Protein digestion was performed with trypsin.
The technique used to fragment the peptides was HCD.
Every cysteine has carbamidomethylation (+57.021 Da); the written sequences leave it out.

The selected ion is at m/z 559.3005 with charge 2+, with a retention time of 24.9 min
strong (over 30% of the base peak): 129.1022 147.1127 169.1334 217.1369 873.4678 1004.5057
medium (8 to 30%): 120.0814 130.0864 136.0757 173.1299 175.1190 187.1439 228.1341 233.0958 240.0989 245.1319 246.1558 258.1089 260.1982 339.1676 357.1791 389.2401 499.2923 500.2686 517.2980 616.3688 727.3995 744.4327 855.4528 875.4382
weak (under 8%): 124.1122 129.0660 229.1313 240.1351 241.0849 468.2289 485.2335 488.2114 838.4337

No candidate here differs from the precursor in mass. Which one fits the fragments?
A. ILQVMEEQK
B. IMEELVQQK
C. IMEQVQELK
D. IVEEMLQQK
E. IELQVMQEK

Option C.

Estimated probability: 99%
Ion assignments: y1-H2O = 129.1022 | y1-NH3 = 130.0864 | y1 = 147.1127 | a2 = 217.1369 | internal-QV = 228.1341 | internal-EQ-H2O = 240.0989 | b2 = 245.1319 | internal-EQ = 258.1089 | y2 = 260.1982 | internal-EQV-H2O = 339.1676 | internal-EQV = 357.1791 | y3 = 389.2401 | internal-EQVQ = 485.2335 | y4-H2O = 499.2923 | y4-NH3 = 500.2686 | y4 = 517.2980 | y5 = 616.3688 | y6-NH3 = 727.3995 | y6 = 744.4327 | y7-H2O = 855.4528 | y7 = 873.4678 | y8 = 1004.5057